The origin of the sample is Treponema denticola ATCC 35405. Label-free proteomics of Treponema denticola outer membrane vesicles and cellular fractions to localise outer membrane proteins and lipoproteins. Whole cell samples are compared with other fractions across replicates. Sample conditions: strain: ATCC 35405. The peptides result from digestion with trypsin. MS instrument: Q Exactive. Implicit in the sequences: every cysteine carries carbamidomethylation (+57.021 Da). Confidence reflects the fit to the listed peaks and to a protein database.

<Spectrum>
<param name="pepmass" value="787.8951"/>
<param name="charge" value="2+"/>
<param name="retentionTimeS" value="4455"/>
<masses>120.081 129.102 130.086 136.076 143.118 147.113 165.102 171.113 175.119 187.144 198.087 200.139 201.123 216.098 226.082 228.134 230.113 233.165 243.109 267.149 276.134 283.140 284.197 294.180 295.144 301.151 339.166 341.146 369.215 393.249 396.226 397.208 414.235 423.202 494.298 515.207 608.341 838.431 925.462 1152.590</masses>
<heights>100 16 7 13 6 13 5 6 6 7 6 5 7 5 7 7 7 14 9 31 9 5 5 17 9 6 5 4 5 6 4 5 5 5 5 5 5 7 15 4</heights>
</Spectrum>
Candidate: FFQNLSSE[Methyl]NTVFK (90%)
Molecular formula: C73H107N17O22 | Precursor error: -1.3 ppm | Share of listed intensity explained: 71% | Bonds covered: 9 of 12 | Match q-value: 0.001 | Taxon: Treponema denticola | Precursor neutral mass: 1573.776 Da
Annotation:
- imm. F, 120.081
- a2, 267.149
- y2, 294.180
- y1-H2O, 129.102
- y8, 925.462
- y1, 147.113
- FQ internal, 276.134
- QN internal, 243.109
- b2, 295.144
- LS internal, 201.123
- y1-NH3, 130.086
- y7, 838.431
- NL internal, 228.134
- y3, 393.249
- NT-H2O internal, 198.087
- NL-CO internal, 200.139
- y5, 608.341
- b3, 423.202
- y4, 494.298
- NT internal, 216.098
- y10, 1152.590